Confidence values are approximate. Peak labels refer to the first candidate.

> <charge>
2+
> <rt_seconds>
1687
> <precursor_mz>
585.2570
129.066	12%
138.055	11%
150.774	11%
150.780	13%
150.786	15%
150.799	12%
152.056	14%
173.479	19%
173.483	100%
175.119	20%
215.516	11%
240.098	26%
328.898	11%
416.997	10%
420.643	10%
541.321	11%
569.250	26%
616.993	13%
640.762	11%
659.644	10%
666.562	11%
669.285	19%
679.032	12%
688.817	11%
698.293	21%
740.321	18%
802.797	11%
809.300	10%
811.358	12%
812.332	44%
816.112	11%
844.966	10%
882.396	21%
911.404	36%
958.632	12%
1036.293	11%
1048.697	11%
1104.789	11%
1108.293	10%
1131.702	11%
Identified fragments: y8 (882.40), y1 (175.12), y5 (669.29), y6 (740.32), y7 (811.36)
Shortlist:
1) SAEAAASEYDR - 90%
Modified residues: none | Calculated monoisotopic mass: 1168.4996 Da | Precursor error: -0.2 ppm | Explained intensity: 13% | Backbone bonds with an ion: 5 of 10 | Order not shown by the fragments: S1-E3, S7-D10
Likely co-fragmented peptide: EQVNEC[+57.0215]AYR [z=2] - y4 (569.25), y5 (698.29), y6 (812.33), y7 (911.40)

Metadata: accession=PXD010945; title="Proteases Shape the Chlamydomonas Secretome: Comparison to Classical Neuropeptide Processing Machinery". organism=Chlamydomonas reinhardtii. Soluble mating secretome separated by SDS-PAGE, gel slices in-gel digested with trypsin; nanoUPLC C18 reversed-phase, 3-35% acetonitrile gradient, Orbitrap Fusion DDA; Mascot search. The sample: material: soluble secretome of mating gametes; extract: SDS-PAGE gel slice, tryptic digest. The digestion used trypsin. Setup: Orbitrap Fusion, HCD.